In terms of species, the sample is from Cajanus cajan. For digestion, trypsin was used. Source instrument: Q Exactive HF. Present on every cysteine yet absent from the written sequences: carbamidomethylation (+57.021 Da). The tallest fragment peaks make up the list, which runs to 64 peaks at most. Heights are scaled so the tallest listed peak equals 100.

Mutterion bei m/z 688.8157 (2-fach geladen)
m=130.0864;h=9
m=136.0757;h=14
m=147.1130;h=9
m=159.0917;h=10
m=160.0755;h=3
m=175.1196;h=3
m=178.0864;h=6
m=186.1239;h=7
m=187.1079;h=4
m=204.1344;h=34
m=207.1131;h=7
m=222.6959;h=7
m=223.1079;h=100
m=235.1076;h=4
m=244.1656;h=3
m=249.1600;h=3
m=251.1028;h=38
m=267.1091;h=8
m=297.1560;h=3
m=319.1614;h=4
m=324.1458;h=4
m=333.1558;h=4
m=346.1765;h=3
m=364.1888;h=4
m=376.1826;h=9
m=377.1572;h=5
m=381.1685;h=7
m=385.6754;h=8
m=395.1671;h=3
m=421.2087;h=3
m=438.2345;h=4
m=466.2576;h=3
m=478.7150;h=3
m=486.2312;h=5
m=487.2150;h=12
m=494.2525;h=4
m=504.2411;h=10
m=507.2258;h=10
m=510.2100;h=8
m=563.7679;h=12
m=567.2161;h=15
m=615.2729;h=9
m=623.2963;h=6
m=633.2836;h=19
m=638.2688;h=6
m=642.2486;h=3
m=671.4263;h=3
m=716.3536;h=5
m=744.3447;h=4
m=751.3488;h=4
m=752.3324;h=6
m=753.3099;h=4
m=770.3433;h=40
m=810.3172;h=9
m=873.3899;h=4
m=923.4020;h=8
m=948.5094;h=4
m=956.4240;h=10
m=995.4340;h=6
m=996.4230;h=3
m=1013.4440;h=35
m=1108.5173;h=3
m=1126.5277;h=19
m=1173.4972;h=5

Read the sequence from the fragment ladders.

The precursor ion (m/z 688.8157, charge 2+) has a neutral mass of 1375.617 Da.

The y series goes from the C-terminus, and its starting value is water plus a proton (19.018):
y1 147.1130: +128.0952 = K
y2 204.1344: +57.0214 = G
y3 319.1614: +115.0270 = D
y4 376.1826: +57.0212 = G
y5 504.2411: +128.0585 = Q
y6 633.2836: +129.0425 = E
y7 770.3433: +137.0597 = H
y8 956.4240: +186.0807 = W
y9 1013.4440: +57.0200 = G
y10 1126.5277: +113.0837 = L/I
From the last y ion to the whole peptide (MH+): 250.10 = a gap that fits S + Y (order open)

b-ion ladder, read starting at the N-terminus, from a single proton (1.007):
b2 251.1028: +250.0955 = a gap that fits S + Y (order open)
b3 364.1888: +113.0860 = L/I
b4 421.2087: +57.0199 = G
b6 744.3447: +323.1360 = a gap that fits H + W (order open)
b7 873.3899: +129.0452 = E
b 1173.4972: +300.1073 = a gap that fits H + Y, or N + W (order open)
Between the last b ion and the whole peptide (MH+ - H2O): 185.12 = a gap that fits G + K (order open)

Reading, N- to C-terminus: <250.0955>LGWHEQGDGK (unresolved stretches are given as masses). Leu and Ile weigh the same, so both are written L.

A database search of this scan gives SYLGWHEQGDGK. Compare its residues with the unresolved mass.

250.0955 Da is SY, whose residues add up to 250.095.
Its calculated mass is 1375.616 Da, and the precursor gives 1375.617.

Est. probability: 99%
Assignments: 130.0864 [y1-NH3] | 136.0757 [immonium Y] | 147.1130 [y1] | 159.0917 [immonium W] | 186.1239 [y2-H2O] | 187.1079 [y2-NH3] | 204.1344 [y2] | 223.1079 [a2] | 251.1028 [b2] | 267.1091 [internal HE] | 319.1614 [y3] | 324.1458 [internal WH] | 346.1765 [b3-H2O] | 364.1888 [b3] | 376.1826 [y4] | 377.1572 [internal HEQ-H2O] | 381.1685 [internal GWH] | 385.6754 [y7++] | 395.1671 [internal HEQ] | 421.2087 [b4] | 478.7150 [y8++] | 486.2312 [y5-H2O] | 487.2150 [y5-NH3] | 494.2525 [internal LGWH] | 504.2411 [y5] | 507.2258 [y9++] | 510.2100 [internal GWHE] | 563.7679 [y10++] | 615.2729 [y6-H2O] | 633.2836 [y6] | 716.3536 [a6] | 744.3447 [b6] | 752.3324 [y7-H2O] | 753.3099 [y7-NH3] | 770.3433 [y7] | 873.3899 [b7] | 956.4240 [y8] | 995.4340 [y9-H2O] | 996.4230 [y9-NH3] | 1013.4440 [y9] | 1108.5173 [y10-H2O] | 1126.5277 [y10] | 1173.4972 [b10]